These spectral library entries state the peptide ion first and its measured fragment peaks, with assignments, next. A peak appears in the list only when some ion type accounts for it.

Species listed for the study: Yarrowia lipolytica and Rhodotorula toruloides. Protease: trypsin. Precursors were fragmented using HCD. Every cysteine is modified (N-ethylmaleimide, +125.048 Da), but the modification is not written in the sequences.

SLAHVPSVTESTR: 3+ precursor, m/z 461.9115
picco 593.288: 100 y(5)
picco 508.287: 55 b(5)
picco 492.241: 51 y(4)
picco 363.198: 50 y(3)
picco 692.369: 41 b(7)
picco 674.360: 29 b(7)-18
picco 173.127: 27 a(2)
picco 409.218: 18 b(4)
picco 876.440: 17 y(8)
picco 201.122: 15 b(2)
picco 308.171: 15 internal-AHV
picco 791.439: 15 b(8)
picco 297.147: 12 y(5)^2+
picco 455.908: 11 precursor-18^3+
picco 209.102: 11 internal-AH
picco 480.292: 10 a(5)
picco 231.096: 9 internal-TE
picco 203.101: 9 internal-TE-28
picco 175.118: 8 y(1)
picco 474.233: 8 y(4)-18
picco 858.430: 8 y(8)-18
picco 773.429: 7 b(8)-18
picco 288.142: 7 y(5)-18^2+
picco 110.070: 6 immonium H
picco 575.279: 5 y(5)-18
picco 276.166: 5 y(2)
picco 337.682: 5 b(7)-18^2+
picco 346.688: 5 b(7)^2+
Est. probability: 0.99

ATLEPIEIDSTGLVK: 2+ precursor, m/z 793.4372
picco 1171.656: 100 y(11)
picco 586.332: 35 y(11)^2+
picco 268.164: 26 b(3)-18
picco 961.520: 23 y(9)
picco 719.394: 16 y(7)
picco 832.476: 13 y(8)
picco 243.133: 12 internal-LE
picco 1300.699: 10 y(12)
picco 415.217: 9 b(4)
picco 183.148: 9 internal-PI-28
picco 387.223: 8 a(4)
picco 340.186: 6 internal-LEP
picco 211.143: 6 internal-PI
picco 1074.612: 6 y(10)
picco 173.092: 6 b(2)
picco 1413.783: 5 y(13)
picco 215.138: 5 internal-TL
picco 397.205: 5 b(4)-18
picco 145.096: 4 a(2)
Est. probability: 0.99

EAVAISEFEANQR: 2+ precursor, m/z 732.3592
picco 980.444: 100 y(8)
picco 1164.558: 47 y(10)
picco 1093.521: 33 y(9)
picco 201.086: 30 b(2)
picco 764.368: 24 y(6)
picco 282.145: 17 b(3)-18
picco 371.193: 17 b(4)
picco 893.417: 17 y(7)
picco 617.296: 16 y(5)
picco 300.155: 14 b(3)
picco 353.181: 13 b(4)-18
picco 175.117: 10 y(1)
Est. probability: 0.99

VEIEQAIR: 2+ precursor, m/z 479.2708
picco 729.423: 100 y(6)
picco 229.117: 48 b(2)
picco 616.340: 46 y(5)
picco 201.122: 42 a(2)
picco 858.466: 27 y(7)
picco 487.297: 22 y(4)
picco 175.118: 8 y(1)
picco 359.239: 8 y(3)
picco 840.455: 7 y(7)-18
picco 365.215: 6 y(6)^2+
picco 215.138: 5 internal-EI-28
picco 243.133: 5 internal-EI
picco 288.202: 4 y(2)
picco 342.202: 4 b(3)
picco 598.329: 3 y(5)-18
picco 470.269: 2 precursor-18^2+
picco 712.397: 2 y(6)-17
picco 371.192: 1 internal-IEQ
picco 442.229: 1 internal-IEQA
picco 469.286: 1 y(4)-18
picco 300.159: 1 y(5)-17^2+
Est. probability: 0.99

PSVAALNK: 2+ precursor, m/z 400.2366
picco 702.414: 100 y(7)
picco 516.314: 50 y(5)
picco 615.382: 50 y(6)
picco 185.091: 49 b(2)
picco 157.096: 36 a(2)
picco 261.154: 36 y(2)
picco 129.101: 35 y(1)-18
picco 445.276: 22 y(4)
picco 266.149: 21 b(3)-18
picco 167.081: 21 b(2)-18
picco 329.181: 16 internal-SVAA
picco 374.239: 16 y(3)
picco 147.112: 16 y(1)
picco 426.234: 14 b(5)
picco 284.160: 11 b(3)
picco 258.144: 10 internal-SVA
picco 242.149: 9 internal-VAA
picco 355.197: 8 b(4)
picco 130.085: 8 y(1)-17
picco 244.128: 8 y(2)-17
picco 256.165: 6 a(3)
picco 408.223: 6 b(5)-18
picco 685.389: 6 y(7)-17
picco 370.207: 4 internal-AALN
Est. probability: 0.99